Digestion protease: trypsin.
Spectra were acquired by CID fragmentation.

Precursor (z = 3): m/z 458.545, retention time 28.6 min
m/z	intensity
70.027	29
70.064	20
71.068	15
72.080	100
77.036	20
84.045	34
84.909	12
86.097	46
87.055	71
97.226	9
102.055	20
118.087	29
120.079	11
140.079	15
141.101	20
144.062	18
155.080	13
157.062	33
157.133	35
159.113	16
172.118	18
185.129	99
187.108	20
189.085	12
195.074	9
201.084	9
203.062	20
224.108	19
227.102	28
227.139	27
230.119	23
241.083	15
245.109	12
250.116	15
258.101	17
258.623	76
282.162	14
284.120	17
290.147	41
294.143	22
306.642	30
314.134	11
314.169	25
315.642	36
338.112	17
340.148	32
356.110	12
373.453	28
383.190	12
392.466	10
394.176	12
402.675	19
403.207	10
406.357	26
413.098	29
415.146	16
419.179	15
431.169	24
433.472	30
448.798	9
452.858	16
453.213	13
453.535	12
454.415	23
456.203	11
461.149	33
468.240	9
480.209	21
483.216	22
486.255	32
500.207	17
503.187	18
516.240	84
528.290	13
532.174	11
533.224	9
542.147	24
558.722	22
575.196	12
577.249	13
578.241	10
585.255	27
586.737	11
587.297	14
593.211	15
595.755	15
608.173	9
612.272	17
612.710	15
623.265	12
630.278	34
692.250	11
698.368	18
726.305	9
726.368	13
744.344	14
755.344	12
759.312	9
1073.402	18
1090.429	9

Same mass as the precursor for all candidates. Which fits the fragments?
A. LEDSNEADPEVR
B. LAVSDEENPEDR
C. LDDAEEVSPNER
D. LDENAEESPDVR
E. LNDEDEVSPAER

Candidate B: LAVSDEENPEDR. Count the b and y ions that match: 1 for A, 10 for B, 0 for C, 0 for D and 1 for E.

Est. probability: 99%
Peak identities:
70.064 Imm-P
72.080 Imm-V
84.045 Imm-E-H2O
86.097 Imm-L/I
87.055 Imm-N
102.055 Imm-E
157.133 a2
185.129 b2
250.116 y4-NH3^2
258.623 y4^2
290.147 y2
306.642 y5-H2O^2
315.642 y5^2
461.149 int. SDEE
468.240 b5-H2O
486.255 b5
516.240 y4
586.737 y10-NH3^2
612.272 y5-H2O
630.278 y5
744.344 b7
759.312 y6
1073.402 y9-NH3
1090.429 y9